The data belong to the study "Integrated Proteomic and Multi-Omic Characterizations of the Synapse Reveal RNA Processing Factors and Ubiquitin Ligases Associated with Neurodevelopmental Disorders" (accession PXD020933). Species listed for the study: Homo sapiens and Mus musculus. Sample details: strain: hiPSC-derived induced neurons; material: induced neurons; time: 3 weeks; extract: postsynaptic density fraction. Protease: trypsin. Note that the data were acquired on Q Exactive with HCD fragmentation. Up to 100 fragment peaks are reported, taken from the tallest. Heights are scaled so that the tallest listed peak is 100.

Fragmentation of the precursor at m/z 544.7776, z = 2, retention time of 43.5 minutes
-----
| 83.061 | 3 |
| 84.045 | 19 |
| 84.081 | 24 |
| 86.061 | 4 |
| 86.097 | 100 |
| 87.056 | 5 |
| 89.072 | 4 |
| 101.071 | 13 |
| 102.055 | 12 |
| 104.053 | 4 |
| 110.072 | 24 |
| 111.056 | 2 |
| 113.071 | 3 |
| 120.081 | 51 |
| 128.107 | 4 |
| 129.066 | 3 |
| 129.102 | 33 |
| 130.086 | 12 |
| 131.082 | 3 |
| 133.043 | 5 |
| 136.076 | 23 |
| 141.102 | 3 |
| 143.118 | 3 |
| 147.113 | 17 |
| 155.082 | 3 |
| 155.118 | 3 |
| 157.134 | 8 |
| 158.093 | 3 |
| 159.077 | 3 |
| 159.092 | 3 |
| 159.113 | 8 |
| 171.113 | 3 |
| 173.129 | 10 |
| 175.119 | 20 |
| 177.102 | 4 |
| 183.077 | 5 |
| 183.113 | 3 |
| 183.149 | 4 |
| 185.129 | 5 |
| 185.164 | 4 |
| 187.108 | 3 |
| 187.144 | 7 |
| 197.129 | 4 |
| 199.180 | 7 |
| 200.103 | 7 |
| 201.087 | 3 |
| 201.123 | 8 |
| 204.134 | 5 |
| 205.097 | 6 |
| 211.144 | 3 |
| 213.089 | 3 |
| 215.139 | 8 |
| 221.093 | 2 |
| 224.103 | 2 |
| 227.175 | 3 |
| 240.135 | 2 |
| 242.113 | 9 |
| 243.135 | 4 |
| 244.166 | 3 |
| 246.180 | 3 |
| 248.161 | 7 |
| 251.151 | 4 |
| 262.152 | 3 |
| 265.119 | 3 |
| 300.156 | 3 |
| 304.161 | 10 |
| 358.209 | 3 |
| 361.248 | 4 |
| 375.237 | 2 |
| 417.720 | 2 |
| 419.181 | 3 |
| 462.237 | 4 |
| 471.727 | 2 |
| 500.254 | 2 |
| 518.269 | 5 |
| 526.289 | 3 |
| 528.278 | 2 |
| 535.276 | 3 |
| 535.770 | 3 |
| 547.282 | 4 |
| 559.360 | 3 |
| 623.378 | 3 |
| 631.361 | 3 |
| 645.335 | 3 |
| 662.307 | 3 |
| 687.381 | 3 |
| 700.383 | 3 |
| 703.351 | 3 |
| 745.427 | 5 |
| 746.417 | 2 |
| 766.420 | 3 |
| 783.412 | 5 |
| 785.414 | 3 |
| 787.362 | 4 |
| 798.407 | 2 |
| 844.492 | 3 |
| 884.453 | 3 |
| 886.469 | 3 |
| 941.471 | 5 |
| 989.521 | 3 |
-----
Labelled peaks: 86.097 L/I immonium; 120.081 F immonium; 129.102 y1-H2O; 84.081 K-NH3 immonium; 136.076 Y immonium; 147.113 y1; 130.086 y1-NH3; 248.161 y2; 205.097 b2; 941.471 y8; 783.412 y6; 133.043 C(cam) immonium; 462.237 y8-H2O²⁺; 361.248 y3; 177.102 a2; 884.453 y7; 623.378 y5; 535.770 parent-H2O²⁺
First choice: FGTC[Carbamidomethyl]YVLTK
Match probability: 0.99
Modified residues: carbamidomethylation on C4; Molecular formula: C50H77N11O14S; Precursor error: +3.1 ppm; Bond coverage: 7 of 8